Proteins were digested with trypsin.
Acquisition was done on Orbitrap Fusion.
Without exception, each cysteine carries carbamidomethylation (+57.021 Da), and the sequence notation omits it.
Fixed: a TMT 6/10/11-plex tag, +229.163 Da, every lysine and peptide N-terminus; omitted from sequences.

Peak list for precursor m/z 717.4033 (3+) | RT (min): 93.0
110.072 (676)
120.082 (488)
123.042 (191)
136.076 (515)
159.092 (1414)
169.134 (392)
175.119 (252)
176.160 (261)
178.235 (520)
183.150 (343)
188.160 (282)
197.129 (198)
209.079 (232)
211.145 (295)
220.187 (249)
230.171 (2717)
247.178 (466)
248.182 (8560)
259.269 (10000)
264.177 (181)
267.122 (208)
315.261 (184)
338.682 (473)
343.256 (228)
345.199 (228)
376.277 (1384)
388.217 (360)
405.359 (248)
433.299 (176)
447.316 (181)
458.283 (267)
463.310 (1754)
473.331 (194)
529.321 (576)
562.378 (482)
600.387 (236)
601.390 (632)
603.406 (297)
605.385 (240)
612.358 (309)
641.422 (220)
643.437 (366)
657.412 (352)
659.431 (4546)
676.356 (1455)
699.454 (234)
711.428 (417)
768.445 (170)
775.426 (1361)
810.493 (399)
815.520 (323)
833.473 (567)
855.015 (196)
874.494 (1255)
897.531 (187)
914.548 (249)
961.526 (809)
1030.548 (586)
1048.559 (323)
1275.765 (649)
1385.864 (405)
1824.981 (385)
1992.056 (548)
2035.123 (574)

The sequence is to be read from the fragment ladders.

The precursor, m/z 717.4033 with charge state 3+, has neutral mass 2149.188 Da.

y ions read from the C-terminal end; the starting point is water plus a proton (19.018):
y1 376.277: +357.259 = K(+229.16)
y2 463.310: +87.033 = S
y3 562.378: +99.068 = V
y4 659.431: +97.053 = P
y? 815.520: +156.089 = perhaps R, or G + V (order unknown)
The whole peptide (MH+) lies 1334.68 above the last y ion, matching residues left unassigned

b ladder, starting at 1.007 for a proton, read from the N-terminus:
b1 345.199: +344.192 = D with the terminal +229.16
b2 458.283: +113.084 = L/I
b3 529.321: +71.038 = A
b4 676.356: +147.035 = M(+15.99)
b5 775.426: +99.070 = V
b6 874.494: +99.068 = V
b7 961.526: +87.032 = S
b8 1048.559: +87.033 = S

The complement of y 815.520 lies 287.12 from b 1048.559: perhaps M + R, or T + W (order unknown)

These steps get as far as DLAM[Oxidation]VVSS<287.12><156.089>PVSK, leaving the gaps open. I and L are not distinguished.

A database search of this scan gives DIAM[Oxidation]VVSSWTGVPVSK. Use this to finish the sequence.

287.12: WT, 287.127 by calculation
156.089: GV, 156.090 by calculation
Total: 2149.186 Da calculated, 2149.188 Da from the precursor.

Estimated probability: 0.99
Peak labels:
m/z 159.09: Imm-W
m/z 230.17: cleaved tag
m/z 345.20: b1
m/z 376.28: y1
m/z 458.28: b2
m/z 463.31: y2
m/z 529.32: b3
m/z 562.38: y3
m/z 612.36: b4-CH4SO
m/z 641.42: y4-H2O
m/z 659.43: y4
m/z 676.36: b4
m/z 711.43: b5-CH4SO
m/z 775.43: b5
m/z 810.49: b6-CH4SO
m/z 815.52: y6
m/z 874.49: b6
m/z 897.53: b7-CH4SO
m/z 961.53: b7
m/z 1030.55: b8-H2O
m/z 1048.56: b8